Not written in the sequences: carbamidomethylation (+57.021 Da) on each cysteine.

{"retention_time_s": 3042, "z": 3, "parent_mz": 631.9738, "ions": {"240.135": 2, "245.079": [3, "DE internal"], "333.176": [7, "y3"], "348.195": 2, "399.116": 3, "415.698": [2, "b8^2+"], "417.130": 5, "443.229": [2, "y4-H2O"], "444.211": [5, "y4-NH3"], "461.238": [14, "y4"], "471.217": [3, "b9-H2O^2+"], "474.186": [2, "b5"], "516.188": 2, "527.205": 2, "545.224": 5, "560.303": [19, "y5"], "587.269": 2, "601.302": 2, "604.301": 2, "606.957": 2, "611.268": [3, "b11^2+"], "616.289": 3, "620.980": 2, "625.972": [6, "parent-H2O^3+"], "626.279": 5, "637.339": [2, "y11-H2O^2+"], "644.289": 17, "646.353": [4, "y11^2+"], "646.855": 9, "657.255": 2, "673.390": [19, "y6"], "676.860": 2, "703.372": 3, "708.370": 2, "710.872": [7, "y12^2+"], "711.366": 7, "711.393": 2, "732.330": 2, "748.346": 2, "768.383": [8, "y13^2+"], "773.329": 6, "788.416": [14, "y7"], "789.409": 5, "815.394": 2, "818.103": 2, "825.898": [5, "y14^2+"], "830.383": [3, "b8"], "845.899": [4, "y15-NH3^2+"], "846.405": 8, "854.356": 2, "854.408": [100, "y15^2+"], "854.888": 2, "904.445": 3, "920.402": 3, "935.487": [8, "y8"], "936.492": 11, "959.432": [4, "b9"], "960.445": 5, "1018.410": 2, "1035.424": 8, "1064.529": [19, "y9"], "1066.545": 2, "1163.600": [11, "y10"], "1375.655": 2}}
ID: SVGDDEKVEFDIVQGEK, probability 99%
Chemical formula: C81H128N20O32 | Calculated mass: 1892.9004 Da | Mass error: -0.4 ppm | Bonds covered: 13 of 16 | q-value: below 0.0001 | Stretches of unproven order: S1-V2, G15-K17

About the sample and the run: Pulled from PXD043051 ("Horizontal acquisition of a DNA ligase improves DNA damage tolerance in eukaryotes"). The sample was taken from Adineta vaga. Conditions of this sample: material: whole animal soluble protein extract. Proteins were subjected to digestion with trypsin. Instrument = timsTOF Pro.